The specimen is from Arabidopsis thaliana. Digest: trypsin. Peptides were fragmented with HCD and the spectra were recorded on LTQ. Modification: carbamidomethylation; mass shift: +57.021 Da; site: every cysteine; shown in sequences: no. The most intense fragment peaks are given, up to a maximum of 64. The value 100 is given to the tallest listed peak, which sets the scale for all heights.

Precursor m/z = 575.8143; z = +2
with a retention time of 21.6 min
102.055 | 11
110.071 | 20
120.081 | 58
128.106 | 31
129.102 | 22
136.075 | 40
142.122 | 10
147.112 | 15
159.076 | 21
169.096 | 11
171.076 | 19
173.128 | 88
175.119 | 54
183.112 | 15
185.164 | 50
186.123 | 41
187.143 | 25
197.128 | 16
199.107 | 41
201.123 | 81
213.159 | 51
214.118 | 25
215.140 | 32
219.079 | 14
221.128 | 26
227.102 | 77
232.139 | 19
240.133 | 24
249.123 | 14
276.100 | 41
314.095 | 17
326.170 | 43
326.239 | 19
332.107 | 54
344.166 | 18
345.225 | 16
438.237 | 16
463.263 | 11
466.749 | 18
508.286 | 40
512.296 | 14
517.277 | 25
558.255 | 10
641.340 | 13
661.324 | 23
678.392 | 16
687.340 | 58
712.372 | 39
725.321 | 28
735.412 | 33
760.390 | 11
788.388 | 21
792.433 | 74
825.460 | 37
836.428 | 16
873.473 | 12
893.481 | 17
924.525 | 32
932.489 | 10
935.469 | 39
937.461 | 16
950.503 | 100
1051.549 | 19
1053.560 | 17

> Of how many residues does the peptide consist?
Residue count: 12.

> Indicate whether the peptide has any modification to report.
None to report.

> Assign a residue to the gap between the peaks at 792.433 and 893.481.
The distance between the peaks is 101.048, which fits the residue mass of threonine (T), 101.048.

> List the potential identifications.
VTGTGGGIYLGR, very strong, 99%

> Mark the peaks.
136.075 (imm(Y)); 173.128 (a2); 175.119 (y1); 183.112 (b2-H2O); 201.123 (b2); 232.139 (y2); 240.133 (b3-H2O); 345.225 (y3); 438.237 (y9-H2O^2+); 466.749 (y10-H2O^2+); 508.286 (y4); 517.277 (y11-H2O^2+); 678.392 (y6); 735.412 (y7); 788.388 (b9-H2O); 792.433 (y8); 893.481 (y9); 932.489 (y10-H2O); 950.503 (y10); 1051.549 (y11)

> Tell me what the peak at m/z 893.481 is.
m/z 893.481 is identified as y9, representing the last 9 residues (TGGGIYLGR), charge 1+.

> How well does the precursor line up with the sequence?
Referenced to the computed m/z of 575.8144, the error is -0.2 ppm.

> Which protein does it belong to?
Pectinesterase PPME1 (PPME1, Q84WM7), residues 264 to 275 (not unique: other genes encoding it, 8).